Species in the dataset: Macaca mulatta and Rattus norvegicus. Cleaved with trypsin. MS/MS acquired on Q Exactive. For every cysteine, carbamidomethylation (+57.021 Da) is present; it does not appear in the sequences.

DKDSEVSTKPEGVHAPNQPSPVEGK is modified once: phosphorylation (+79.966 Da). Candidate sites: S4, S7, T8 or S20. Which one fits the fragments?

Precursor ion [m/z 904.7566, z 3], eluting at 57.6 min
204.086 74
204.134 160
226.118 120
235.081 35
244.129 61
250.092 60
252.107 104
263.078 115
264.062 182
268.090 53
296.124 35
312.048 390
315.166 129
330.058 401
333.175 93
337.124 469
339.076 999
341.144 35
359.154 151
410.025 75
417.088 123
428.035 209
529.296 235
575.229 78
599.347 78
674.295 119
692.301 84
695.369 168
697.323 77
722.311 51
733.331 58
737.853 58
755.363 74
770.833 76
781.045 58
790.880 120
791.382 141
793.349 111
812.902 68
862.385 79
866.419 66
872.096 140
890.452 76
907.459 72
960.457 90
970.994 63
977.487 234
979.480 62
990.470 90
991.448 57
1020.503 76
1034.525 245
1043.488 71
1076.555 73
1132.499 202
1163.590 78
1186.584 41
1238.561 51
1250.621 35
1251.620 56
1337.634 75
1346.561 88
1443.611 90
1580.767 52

Site assignment: S20 (DKDSEVSTKPEGVHAPNQPS[+79.9663]PVEGK). S20 accounts for b15++ at 790.880, y7 at 793.349 and b18++ at 960.457, which T8 cannot do. Localization to S20 is in line with b15++ at 790.880, y7 at 793.349 and b18++ at 960.457; localization to S7 is not. Evidence: b6 at 674.295, b15++ at 790.880 and y7 at 793.349. Fits S20. Does not fit S4.

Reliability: very strong
Identified fragments:
204.134: y2
226.118: b2-H2O
244.129: b2
315.166: y3-H2O
333.175: y3
341.144: b3-H2O
359.154: b3
529.296: y5
575.229: b5
674.295: b6
695.369: y7-H3PO4
755.363: b14++
790.880: b15++
791.382: b15++ isotope
793.349: y7
812.902: y16-H3PO4++
862.385: b8
872.096: parent-H3PO4+++
960.457: b18++
970.994: y19-H3PO4++
990.470: b9
1034.525: y10-H3PO4
1043.488: b20-H3PO4++
1132.499: y10
1580.767: b15